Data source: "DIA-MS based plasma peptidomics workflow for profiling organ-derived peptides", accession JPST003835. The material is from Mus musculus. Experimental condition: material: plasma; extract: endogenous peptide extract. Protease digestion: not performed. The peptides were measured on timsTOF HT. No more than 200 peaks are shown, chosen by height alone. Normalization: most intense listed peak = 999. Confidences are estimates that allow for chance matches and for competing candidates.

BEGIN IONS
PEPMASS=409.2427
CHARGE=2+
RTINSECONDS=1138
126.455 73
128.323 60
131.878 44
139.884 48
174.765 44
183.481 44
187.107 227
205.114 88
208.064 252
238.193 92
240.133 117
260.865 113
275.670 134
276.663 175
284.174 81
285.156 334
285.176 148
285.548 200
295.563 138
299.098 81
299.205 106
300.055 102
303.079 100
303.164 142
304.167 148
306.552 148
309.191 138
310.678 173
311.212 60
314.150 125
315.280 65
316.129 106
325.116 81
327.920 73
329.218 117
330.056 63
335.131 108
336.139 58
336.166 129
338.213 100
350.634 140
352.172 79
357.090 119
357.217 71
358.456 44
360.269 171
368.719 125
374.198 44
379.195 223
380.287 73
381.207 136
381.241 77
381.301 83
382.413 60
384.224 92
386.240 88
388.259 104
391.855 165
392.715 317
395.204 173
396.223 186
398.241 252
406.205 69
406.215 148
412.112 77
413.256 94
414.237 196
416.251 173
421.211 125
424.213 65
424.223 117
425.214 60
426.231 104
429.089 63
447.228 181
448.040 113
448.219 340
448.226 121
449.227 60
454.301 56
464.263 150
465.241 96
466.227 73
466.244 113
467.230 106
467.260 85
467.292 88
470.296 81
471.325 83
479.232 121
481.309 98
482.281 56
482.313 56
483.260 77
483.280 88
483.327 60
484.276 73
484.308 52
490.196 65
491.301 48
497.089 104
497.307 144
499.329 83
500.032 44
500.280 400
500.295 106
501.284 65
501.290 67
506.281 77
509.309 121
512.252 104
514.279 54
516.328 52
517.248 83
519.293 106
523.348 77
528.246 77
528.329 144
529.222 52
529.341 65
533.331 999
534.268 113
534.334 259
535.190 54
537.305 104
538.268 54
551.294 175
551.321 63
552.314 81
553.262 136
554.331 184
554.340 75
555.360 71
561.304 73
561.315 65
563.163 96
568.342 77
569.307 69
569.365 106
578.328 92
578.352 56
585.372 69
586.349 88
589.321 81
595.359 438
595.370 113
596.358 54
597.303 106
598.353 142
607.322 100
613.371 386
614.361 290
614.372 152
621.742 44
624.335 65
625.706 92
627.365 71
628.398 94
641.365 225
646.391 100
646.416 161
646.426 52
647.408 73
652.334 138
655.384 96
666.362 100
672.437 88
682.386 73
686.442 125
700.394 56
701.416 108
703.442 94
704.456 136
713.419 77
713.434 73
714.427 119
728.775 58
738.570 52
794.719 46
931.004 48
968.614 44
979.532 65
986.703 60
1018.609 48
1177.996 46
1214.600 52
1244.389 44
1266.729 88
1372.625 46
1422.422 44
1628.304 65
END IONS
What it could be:
1) NGLKSLSV, confident, 99%
Molecular formula: C35H64N10O12; Explained intensity: 22%; Bond coverage: 7 of 7; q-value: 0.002; Precursor neutral mass: 816.471 Da; Residues whose order the peaks leave open: none
Marked peaks:
- 533.33: y5
- 646.42: y6
- 703.44: y7
- 285.16: b3
- 413.26: b4
- 500.28: b5
- 613.37: b6
- 700.39: b7
- 187.11: y2-H2O
- 628.40: y6-H2O
- 396.22: b4-NH3
- 482.28: b5-H2O
- 483.26: b5-NH3
- 595.36: b6-H2O
- 682.39: b7-H2O
- 585.37: a6
- 329.22: internal LKS
- 386.24: internal GLKS
- 416.25: internal KSLS
- 501.28: b5 M+1
- 534.33: y5 M+1
- 596.36: b6-H2O M+1
- 614.37: b6 M+1